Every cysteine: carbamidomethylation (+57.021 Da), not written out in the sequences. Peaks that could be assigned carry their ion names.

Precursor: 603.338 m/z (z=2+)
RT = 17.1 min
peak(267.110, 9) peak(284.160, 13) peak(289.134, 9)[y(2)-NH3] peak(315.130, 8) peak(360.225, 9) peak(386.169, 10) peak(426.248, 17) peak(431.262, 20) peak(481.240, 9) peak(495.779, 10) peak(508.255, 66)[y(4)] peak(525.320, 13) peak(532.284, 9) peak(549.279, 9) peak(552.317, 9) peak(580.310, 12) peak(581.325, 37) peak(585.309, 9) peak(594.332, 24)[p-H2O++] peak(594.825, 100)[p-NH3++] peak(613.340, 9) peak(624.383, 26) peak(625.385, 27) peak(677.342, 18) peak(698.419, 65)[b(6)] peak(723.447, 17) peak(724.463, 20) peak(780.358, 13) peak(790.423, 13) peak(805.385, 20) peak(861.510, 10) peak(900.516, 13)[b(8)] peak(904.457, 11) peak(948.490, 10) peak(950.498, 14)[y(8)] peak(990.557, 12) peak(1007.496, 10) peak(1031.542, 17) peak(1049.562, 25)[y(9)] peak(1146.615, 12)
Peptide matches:
1) RVLLTDTTMR (0.99)
Modified residues: none
Cleavages seen: 4 of 9
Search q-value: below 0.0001
Protein: Pyruvate carboxylase (pyc, Q1D5L2)
Order taken from the database: L3-D6, M9-R10
Looks chimeric with: TLEHVVVGPPR, 2+, precursor 602.35. Ions: y(4) 426.248, b(4) 481.240, b(5) 580.310, y(6) 624.383, y(7) 723.447

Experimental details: The material is from Myxococcus xanthus DK 1622. The sample: strain: DK1622 background; material: cells. Digested with trypsin. Data were collected with HCD fragmentation on Orbitrap Exploris 480.